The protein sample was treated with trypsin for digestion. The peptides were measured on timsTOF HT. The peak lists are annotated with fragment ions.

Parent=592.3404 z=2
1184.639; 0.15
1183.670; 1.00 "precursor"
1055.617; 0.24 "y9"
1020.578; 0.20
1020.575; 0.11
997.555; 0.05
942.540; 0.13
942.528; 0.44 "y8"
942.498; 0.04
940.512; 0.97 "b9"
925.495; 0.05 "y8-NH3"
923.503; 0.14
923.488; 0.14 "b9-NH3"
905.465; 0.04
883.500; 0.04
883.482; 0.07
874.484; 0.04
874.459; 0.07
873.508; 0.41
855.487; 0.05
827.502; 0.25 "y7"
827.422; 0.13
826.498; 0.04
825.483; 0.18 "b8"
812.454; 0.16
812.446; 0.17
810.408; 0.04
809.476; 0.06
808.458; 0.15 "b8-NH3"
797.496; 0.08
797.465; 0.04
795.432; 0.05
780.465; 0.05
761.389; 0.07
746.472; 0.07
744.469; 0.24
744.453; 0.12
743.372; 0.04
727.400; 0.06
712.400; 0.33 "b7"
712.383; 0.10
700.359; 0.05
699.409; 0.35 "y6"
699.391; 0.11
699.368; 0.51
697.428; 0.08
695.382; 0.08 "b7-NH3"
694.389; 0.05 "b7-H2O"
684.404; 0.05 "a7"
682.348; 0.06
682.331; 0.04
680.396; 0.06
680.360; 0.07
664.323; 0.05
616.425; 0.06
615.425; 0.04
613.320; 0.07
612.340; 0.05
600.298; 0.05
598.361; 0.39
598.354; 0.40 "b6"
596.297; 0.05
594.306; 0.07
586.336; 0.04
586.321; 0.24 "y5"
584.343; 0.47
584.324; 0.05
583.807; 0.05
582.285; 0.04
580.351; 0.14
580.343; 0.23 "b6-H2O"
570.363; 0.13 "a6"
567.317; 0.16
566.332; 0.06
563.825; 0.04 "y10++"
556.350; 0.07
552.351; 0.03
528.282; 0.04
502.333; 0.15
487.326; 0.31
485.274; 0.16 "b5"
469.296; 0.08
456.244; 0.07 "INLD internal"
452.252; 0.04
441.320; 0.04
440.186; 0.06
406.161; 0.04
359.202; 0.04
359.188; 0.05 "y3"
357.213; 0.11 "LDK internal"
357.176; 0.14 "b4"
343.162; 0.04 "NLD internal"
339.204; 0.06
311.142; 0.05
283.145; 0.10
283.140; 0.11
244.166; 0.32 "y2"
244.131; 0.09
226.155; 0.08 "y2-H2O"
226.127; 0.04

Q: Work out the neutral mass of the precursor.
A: The value is 1182.666 Da, the product of (m/z − 1.00728) and 2.

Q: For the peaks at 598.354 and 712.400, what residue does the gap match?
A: The spacing comes out at 114.046. That corresponds to asparagine (N), residue mass 114.043.

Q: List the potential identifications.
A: GALDKINLDPK
Estimated confidence: 99%

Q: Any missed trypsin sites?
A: 1 altogether: after K5.

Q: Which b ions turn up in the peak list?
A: b4, b5, b6, b7, b8 and b9.

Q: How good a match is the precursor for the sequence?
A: That is an error of +4.6 ppm, since the calculated m/z is 592.3377.

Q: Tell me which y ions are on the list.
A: y2, y3, y5, y6, y7, y8, y9 and y10.